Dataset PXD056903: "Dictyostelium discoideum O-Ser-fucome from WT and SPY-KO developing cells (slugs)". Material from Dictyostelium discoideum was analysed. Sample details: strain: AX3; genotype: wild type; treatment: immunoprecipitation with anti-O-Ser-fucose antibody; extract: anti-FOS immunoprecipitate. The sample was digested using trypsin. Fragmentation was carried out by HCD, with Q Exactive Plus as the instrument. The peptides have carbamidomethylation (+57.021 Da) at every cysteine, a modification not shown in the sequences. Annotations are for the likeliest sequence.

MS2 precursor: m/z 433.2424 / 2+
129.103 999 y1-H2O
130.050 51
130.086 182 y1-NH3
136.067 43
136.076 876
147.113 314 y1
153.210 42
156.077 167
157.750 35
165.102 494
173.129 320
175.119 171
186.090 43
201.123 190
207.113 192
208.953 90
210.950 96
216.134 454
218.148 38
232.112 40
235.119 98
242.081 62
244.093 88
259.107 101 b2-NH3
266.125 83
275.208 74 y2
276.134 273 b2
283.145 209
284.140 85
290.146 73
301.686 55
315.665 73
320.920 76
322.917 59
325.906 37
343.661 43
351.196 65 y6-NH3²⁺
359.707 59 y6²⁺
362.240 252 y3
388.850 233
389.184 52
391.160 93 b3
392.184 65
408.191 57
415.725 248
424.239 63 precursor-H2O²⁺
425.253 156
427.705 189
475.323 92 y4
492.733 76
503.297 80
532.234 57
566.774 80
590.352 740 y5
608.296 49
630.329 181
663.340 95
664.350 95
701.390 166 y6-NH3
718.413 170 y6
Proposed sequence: FQDISKK (almost certain)
PTMs: none | Calculated mass: 864.4705 Da | Precursor error: -0.3 ppm | Bond coverage: 6 of 6 | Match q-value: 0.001 | Protein: RCR-type E3 ubiquitin transferase (DDB_G0284853, Q54P29) | Precursor neutral mass: 864.470 Da